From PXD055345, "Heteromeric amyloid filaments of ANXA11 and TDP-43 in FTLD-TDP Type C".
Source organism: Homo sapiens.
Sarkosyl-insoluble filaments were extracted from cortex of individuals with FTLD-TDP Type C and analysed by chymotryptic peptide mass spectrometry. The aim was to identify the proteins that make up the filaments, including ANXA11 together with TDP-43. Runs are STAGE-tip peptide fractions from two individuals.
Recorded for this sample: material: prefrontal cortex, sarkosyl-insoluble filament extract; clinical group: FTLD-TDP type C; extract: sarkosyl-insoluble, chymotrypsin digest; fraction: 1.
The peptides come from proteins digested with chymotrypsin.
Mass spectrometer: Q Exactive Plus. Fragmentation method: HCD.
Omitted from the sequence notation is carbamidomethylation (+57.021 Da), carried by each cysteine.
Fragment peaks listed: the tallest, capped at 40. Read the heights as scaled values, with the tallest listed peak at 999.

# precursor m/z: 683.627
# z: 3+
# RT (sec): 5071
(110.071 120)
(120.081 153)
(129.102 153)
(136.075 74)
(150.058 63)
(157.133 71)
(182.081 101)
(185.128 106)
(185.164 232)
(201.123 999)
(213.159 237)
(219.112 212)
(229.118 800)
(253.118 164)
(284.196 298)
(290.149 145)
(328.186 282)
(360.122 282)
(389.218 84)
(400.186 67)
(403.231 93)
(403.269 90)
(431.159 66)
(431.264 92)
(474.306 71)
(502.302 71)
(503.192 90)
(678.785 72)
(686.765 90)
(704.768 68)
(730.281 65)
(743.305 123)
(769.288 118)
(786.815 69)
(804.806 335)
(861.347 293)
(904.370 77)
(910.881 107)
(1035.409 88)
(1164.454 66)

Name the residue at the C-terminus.
Methionine, M.

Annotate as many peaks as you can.
- 150.058: y1 +M
- 503.192: y4 +HES
- 904.370: y7 +NRM
- 1035.409: y8 +M
- 1164.454: y9 +E
- 704.768: y11++ +DE
- 769.288: y12++ +E
- 804.806: y13++ +A
- 861.347: y14++ +L
- 910.881: y15++ +V
- 229.118: b2 +DL
- 328.186: b3 +V
- 201.123: a2
- 157.133: int LA-CO
- 185.128: int LA
- 185.164: int LV-CO
- 213.159: int LV
- 284.196: int VLA
- 110.071: immonium H

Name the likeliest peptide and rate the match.
* DLVLAEDEEMNRMHESM, 0.99

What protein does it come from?
Guanine nucleotide-binding protein G(i) subunit alpha-3 (GNAI3, P08754), residues 231 to 247 (not unique: other genes encoding it, 2).

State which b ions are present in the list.
b2 and b3.